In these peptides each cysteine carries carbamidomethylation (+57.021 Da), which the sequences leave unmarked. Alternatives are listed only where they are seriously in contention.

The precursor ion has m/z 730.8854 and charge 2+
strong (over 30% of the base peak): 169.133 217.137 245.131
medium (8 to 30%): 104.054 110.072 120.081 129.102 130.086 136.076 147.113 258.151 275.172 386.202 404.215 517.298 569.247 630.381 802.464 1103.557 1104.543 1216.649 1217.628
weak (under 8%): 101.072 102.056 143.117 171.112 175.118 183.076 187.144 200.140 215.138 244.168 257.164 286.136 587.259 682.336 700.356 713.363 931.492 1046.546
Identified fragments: 101.07: Q immonium, 102.06: E immonium, 104.05: M immonium, 129.10: y1-H2O, 130.09: y1-NH3, 143.12: int LG-CO, 147.11: y1, 171.11: int LG, 187.14: int TL-CO, 215.14: int TL, 217.14: a2, 245.13: b2, 275.17: y2, 386.20: y3-H2O, 404.22: y3, 517.30: y4, 630.38: y5, 802.46: y7, 931.49: y8, 1046.55: y9, 1103.56: y10, 1216.65: y11
Peptide matches:
  IMLGDEATLLEQK (prob. 0.99)
Theoretical neutral mass: 1459.7592 Da
Intensity explained: 64%
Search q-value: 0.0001
Precursor neutral mass: 1459.756 Da

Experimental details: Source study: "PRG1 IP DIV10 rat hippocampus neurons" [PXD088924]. Sample species: Rattus norvegicus. The sample: material: primary hippocampal neurons, immunoprecipitate; time: 10 days in vitro. For digestion, trypsin was used. These spectra were measured on Q Exactive HF-X. These are deconvoluted peaks, so an ion of higher charge, the precursor included, can appear at its 1+ m/z.